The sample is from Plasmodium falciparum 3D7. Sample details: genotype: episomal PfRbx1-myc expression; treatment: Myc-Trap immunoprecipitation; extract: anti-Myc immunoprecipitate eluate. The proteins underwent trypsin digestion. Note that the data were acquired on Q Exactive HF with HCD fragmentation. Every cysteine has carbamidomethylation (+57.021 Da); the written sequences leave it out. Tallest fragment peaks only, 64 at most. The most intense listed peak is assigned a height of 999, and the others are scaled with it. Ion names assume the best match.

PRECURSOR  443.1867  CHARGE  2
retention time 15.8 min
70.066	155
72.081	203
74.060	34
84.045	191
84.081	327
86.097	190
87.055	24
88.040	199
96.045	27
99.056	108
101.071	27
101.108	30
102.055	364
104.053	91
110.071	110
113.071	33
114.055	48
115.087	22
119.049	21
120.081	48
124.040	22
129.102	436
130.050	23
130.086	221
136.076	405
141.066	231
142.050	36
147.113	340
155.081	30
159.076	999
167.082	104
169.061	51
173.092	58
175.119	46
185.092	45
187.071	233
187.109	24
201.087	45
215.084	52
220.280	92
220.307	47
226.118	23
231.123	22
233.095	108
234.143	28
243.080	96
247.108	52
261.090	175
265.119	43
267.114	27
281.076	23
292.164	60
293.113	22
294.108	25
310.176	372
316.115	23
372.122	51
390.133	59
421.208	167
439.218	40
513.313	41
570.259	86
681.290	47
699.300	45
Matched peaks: a2 at 159.076; y1-H2O at 129.102; imm Y at 136.076; y2 at 310.176; imm E at 102.055; y1 at 147.113; imm K-NH3 at 84.081; b2 at 187.071; y1-NH3 at 130.086; a1 at 88.040; imm E-H2O at 84.045; internal EM at 261.090; y3-H2O at 421.208; internal EM-CO at 233.095; internal EM-H2O at 243.080; imm M at 104.053; y4 at 570.259; y2-H2O at 292.164; internal EME at 390.133; internal AE-CO at 173.092; internal EME-H2O at 372.122; b2-H2O at 169.061; y5-H2O at 681.290; y5 at 699.300; internal AE at 201.087; internal EY-CO at 265.119; y3 at 439.218; imm K at 101.108; b3 at 316.115; internal EY at 293.113
Rank 1: DAEMEYK, probability 0.99
Formula: C37H56N8O15S
Theoretical neutral mass: 884.3586 Da
Precursor error: +0.3 ppm
Explained intensity: 73%
Bonds covered: 5 of 6
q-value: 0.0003
Source protein: Vesicle-fusing ATPase (PF3D7_0303000, O77313)
Residues the ladder does not order: D1-A2